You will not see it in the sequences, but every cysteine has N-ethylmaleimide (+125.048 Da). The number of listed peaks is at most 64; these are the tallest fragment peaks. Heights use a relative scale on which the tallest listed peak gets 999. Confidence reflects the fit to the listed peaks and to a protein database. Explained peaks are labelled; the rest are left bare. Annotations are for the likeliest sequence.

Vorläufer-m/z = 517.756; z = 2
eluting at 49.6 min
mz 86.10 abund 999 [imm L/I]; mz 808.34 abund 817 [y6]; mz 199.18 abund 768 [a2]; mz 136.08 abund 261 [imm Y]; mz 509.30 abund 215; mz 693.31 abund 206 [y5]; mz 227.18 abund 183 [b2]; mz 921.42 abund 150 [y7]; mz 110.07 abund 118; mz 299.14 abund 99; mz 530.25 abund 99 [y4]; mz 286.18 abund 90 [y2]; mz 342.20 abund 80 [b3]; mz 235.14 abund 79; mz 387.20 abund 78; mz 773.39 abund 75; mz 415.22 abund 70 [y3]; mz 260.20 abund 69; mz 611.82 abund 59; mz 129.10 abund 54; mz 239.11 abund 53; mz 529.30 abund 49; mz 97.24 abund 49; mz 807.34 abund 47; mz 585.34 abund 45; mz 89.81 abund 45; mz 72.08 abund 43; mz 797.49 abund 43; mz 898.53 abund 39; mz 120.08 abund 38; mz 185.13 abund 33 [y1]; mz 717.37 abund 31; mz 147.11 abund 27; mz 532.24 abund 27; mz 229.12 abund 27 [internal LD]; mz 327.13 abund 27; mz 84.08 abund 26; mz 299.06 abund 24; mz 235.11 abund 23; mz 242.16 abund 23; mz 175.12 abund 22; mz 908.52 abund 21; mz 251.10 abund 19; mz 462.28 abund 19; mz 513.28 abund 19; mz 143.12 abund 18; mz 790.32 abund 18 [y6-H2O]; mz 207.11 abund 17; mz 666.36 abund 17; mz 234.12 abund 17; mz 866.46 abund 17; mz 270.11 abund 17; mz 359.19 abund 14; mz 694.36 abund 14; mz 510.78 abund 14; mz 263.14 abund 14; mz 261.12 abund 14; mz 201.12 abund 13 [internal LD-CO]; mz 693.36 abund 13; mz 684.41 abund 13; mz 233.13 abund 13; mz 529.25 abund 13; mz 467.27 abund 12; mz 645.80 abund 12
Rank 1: LLDYDETR[+10.0083] [99%]
Monoisotopic mass: 1033.4956 Da | Observed mass: 1033.497 Da | Stretches of unproven order: none

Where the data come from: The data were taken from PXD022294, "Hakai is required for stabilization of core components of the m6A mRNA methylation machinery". Derived from Drosophila melanogaster. Enzymatic digestion was performed using trypsin. Measured on Q Exactive Plus (HCD).